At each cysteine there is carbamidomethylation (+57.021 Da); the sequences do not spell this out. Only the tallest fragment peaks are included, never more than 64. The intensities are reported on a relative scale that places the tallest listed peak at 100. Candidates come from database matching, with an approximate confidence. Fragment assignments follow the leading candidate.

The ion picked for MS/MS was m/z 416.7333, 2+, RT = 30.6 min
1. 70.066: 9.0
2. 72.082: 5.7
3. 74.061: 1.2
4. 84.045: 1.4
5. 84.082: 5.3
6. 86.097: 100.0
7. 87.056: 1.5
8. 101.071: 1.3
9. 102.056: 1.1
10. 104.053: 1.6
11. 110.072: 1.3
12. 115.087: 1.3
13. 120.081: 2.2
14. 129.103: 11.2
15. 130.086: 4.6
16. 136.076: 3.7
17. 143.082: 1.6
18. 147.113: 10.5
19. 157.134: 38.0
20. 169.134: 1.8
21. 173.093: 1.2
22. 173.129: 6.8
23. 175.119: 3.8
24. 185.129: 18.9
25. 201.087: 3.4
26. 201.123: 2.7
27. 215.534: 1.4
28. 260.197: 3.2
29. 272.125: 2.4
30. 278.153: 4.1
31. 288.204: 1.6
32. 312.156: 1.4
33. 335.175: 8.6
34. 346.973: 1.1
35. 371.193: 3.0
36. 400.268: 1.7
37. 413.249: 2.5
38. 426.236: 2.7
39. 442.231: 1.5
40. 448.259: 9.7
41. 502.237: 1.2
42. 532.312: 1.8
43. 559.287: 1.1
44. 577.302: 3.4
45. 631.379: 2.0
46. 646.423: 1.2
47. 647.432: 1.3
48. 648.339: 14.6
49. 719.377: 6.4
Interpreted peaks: y1 +K = 147.113, y2 +M = 278.153, y3 +G = 335.175, y4 +L = 448.259, y5 +E = 577.302, y6 +A = 648.339, y7 +A = 719.377, b2 +LA = 185.129, y1-H2O = 129.103, y1-NH3 = 130.086, y5-H2O = 559.287, a2 = 157.134, AA-CO internal = 115.087, AA internal = 143.082, AE-CO internal = 173.093, AE internal = 201.087, AAE internal = 272.125, AELG internal = 371.193, imm. E-H2O = 84.045, imm. K-NH3 = 84.082, imm. L/I = 86.097, imm. E = 102.056, imm. M = 104.053
Leading candidate: LAAELGMK (99%)
Molecular formula: C36H65N9O11S
Calculated mass: 831.4524 Da
Mass error: -0.5 ppm
Backbone bonds with an ion: 7 of 7
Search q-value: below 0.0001
Source protein: Threonine synthase (thrC-like, Q0RB65)

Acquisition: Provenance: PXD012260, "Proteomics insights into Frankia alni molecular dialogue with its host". Organism of origin: Frankia alni ACN14a. Recorded for this sample: strain: ACN14a. Proteolysis: trypsin. The peptides were measured on Q Exactive.